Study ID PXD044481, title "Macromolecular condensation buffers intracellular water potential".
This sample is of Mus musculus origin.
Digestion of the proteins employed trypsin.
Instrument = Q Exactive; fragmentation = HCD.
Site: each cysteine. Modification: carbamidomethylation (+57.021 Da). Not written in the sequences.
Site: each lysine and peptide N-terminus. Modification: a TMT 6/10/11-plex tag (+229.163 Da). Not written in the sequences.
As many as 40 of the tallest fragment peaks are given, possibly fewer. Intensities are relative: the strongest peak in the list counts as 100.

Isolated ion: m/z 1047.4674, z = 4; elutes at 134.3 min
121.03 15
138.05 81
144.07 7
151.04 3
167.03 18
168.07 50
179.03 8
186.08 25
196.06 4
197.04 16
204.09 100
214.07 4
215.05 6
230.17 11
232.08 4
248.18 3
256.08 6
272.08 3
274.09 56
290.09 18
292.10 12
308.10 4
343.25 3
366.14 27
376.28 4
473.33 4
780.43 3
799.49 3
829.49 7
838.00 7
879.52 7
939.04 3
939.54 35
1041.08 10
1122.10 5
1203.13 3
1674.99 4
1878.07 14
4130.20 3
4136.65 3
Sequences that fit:
- LTINQWISN[Glycan:HexNAc4Hex5NeuAc2NeuGc1]K	90%
Formula: C166[13C]8H282N24[15N]2O90
Error: -2.2 ppm
Explained intensity: 80%
Bonds covered: 3 of 9
Measured neutral mass: 4185.840 Da
Order taken from the database: T2-Q5, W6-N9
Fragment annotation: [(138.05, "HexNAc fragment oxonium"), (144.07, "HexNAc fragment oxonium"), (168.07, "HexNAc-2H2O oxonium"), (186.08, "HexNAc-H2O oxonium"), (204.09, "HexNAc oxonium"), (230.17, "whole tag"), (274.09, "NeuAc-H2O oxonium"), (290.09, "NeuGc-H2O oxonium"), (292.10, "NeuAc oxonium"), (308.10, "NeuGc oxonium"), (343.25, "b(1)"), (366.14, "HexHexNAc oxonium"), (376.28, "y(1)"), (799.49, "b(5)"), (838.00, "Y0++"), (939.54, "Y1++"), (1041.08, "Y2++"), (1122.10, "Y3++"), (1203.13, "Y4++"), (1674.99, "Y0"), (1878.07, "Y1")]